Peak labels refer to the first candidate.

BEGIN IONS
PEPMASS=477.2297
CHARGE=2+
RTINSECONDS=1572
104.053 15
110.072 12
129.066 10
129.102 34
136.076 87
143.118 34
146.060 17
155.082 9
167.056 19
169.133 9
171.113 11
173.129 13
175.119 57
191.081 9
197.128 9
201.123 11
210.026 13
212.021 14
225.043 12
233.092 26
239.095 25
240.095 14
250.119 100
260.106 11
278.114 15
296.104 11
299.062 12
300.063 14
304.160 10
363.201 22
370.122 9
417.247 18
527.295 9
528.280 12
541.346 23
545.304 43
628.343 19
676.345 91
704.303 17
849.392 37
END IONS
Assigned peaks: 175.119 [y1 +R], 304.160 [y2 +E], 417.247 [y3 +L], 545.304 [y4 +Q], 676.345 [y5 +M], 278.114 [b2 +NY], 527.295 [y4-H2O], 528.280 [y4-NH3], 260.106 [b2-H2O], 250.119 [a2], 104.053 [immonium M], 136.076 [immonium Y]
Sequence: NYMQLER (0.99)
Modified residues: none; Chemical formula: C40H64N12O13S; Monoisotopic mass: 952.4437 Da; Error: +1.3 ppm; Explained intensity: 50%; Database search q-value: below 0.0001; Protein match: Dynein regulatory complex subunit 4 (DRC4, Q7XJ96); Protein positions: 49-55; Organism: Chlamydomonas reinhardtii; Observed mass: 952.445 Da

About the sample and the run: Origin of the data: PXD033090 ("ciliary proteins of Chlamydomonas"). The sample was sourced from Chlamydomonas reinhardtii. Experimental condition: strain: 21gr (CC-1690, mt+); genotype: wild type; material: cilia. The digestion used trypsin. Spectra were acquired by HCD fragmentation; the instrument was Q Exactive HF.